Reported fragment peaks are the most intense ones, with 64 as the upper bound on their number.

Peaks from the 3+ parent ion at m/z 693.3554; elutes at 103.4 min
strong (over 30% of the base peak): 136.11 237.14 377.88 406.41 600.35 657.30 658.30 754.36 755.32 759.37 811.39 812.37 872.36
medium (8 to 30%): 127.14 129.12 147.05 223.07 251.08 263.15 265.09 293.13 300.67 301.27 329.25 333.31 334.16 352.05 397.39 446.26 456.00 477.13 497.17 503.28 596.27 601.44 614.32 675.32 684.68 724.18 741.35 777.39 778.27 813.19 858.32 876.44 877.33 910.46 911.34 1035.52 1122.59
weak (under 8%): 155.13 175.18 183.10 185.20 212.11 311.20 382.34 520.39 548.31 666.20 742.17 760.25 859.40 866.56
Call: AGSLADVYVYEVGPGPGGITR (high, 99%)
PTMs: none
Elemental formula: C93H144N24O30
Monoisotopic mass: 2077.0480 Da
Mass error: -1.8 ppm
Matched intensity: 63%
Bond coverage: 12 of 20
Measured neutral mass: 2077.044 Da
Residues the ladder does not order: A1-G2, S3-V7, Y10-E11, G18-T20
Fragment ions:
- b2, 129.12
- imm Y, 136.11
- y1, 175.18
- y6++, 300.67
- b4-H2O, 311.20
- b4 or y7++, 329.25
- y8++, 377.88
- y9++, 406.41
- y4, 446.26
- y10++, 456.00
- b6-H2O, 497.17
- y5, 503.28
- b7-H2O, 596.27
- y6, 600.35
- y6 isotope, 601.44
- b7, 614.32
- y7, 657.30
- y8, 754.36
- y8 isotope, 755.32
- b8-H2O, 759.37
- b8-H2O isotope, 760.25
- b8, 777.39
- b8 isotope, 778.27
- y9, 811.39
- y9 isotope, 812.37
- b9-H2O, 858.32
- b9-H2O isotope, 859.40
- y17-H2O++, 866.56
- b9, 876.44
- b9 isotope, 877.33
- y10, 910.46
- y10 isotope, 911.34

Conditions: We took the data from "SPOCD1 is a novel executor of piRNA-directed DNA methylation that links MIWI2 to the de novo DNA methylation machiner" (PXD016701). Species: Mus musculus. Conditions of this sample: material: foetal testis; time: embryonic day 16.5; genotype: wild type; treatment: benzonase; extract: anti-HA immunoprecipitation. The sample was digested using trypsin. The peptide ions were fragmented by HCD; the mass spectrometer was Orbitrap Fusion Lumos. Expect fragment mass errors of up to 0.5 m/z.